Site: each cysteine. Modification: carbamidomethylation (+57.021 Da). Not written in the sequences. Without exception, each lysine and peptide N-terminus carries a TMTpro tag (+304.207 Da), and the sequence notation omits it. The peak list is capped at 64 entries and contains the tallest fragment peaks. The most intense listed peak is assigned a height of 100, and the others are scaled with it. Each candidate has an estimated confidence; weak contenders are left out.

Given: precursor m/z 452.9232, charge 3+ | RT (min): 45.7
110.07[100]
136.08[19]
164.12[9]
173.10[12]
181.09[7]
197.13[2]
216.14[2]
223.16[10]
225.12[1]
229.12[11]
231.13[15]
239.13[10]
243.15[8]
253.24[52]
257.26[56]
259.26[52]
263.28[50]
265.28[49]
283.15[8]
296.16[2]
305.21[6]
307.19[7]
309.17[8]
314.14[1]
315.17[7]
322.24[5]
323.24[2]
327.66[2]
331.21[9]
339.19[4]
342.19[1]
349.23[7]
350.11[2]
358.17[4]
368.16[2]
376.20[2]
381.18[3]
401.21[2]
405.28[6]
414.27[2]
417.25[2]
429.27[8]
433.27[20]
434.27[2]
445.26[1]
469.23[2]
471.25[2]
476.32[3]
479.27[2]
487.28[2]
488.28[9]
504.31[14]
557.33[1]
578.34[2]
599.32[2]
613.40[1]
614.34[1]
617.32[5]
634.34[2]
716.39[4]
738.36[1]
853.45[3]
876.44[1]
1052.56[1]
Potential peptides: {"QAHVELAER": "99%"}
PTMs: only the fixed ones | Formula: C52[13C]7H98N16[15N]2O18 | Precursor mass error: -0.3 ppm | Share of listed intensity explained: 29% | Bond coverage: 5 of 8 | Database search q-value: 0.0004 | Residues whose order the peaks leave open: L6-R9
Fragment annotation: 110.07 imm(H) | 305.21 intact tag | 309.17 y5²⁺ | 358.17 y3-NH3 | 405.28 a1 | 433.27 b1 | 471.25 y4-NH3 | 476.32 a2 | 487.28 b2-NH3 | 488.28 y4 | 504.31 b2 | 599.32 y5-H2O | 617.32 y5 | 716.39 y6 | 853.45 y7

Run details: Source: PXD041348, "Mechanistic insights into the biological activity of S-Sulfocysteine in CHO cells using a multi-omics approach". Taxon: Cricetulus griseus. Sample details: run type: fraction series; strain: CHO-K1 GS; material: cells; extract: tryptic peptides, high pH reversed-phase fraction; fraction: fraction 1. The digesting enzyme was trypsin. The peptides were measured on timsTOF Pro.